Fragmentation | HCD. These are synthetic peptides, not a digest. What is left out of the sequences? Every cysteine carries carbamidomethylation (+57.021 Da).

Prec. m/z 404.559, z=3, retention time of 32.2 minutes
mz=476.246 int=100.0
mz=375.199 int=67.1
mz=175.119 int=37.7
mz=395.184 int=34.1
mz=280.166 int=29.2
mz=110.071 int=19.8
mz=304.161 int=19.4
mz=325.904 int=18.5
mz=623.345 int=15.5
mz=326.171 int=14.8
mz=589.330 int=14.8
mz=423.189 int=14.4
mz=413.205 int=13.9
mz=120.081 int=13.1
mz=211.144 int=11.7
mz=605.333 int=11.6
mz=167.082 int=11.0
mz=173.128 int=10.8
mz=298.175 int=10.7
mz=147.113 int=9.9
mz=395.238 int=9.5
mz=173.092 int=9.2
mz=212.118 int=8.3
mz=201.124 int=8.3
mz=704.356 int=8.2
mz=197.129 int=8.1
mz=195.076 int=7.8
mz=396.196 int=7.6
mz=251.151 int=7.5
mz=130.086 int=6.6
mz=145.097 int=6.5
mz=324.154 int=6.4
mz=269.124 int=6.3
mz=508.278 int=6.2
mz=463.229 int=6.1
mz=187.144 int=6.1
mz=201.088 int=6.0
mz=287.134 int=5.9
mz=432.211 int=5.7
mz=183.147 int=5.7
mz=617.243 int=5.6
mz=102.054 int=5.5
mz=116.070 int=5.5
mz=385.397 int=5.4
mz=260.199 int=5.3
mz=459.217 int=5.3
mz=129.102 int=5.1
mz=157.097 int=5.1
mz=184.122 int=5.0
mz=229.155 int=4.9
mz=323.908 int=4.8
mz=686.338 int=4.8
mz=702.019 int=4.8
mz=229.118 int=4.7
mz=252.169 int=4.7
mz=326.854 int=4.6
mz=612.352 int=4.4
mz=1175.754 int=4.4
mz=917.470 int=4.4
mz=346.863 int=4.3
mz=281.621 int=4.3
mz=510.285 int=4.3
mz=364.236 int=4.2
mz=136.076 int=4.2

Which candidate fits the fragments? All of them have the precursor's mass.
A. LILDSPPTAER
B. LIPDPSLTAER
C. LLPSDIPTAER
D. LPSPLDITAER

It is D, LPSPLDITAER.

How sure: 99%
Interpreted peaks:
* 476.246 = y4
* 375.199 = y3
* 175.119 = y1
* 280.166 = b3-H2O
* 304.161 = y2
* 623.345 = b6
* 326.171 = int PLD
* 589.330 = y5
* 413.205 = int SPLD
* 211.144 = b2
* 605.333 = b6-H2O
* 298.175 = b3
* 173.092 = int TA
* 201.124 = int LD-CO
* 704.356 = y6
* 145.097 = int TA-CO
* 201.088 = int AE
* 287.134 = y2-NH3
* 183.147 = a2
* 102.054 = immonium E
* 459.217 = y4-NH3
* 229.118 = int LD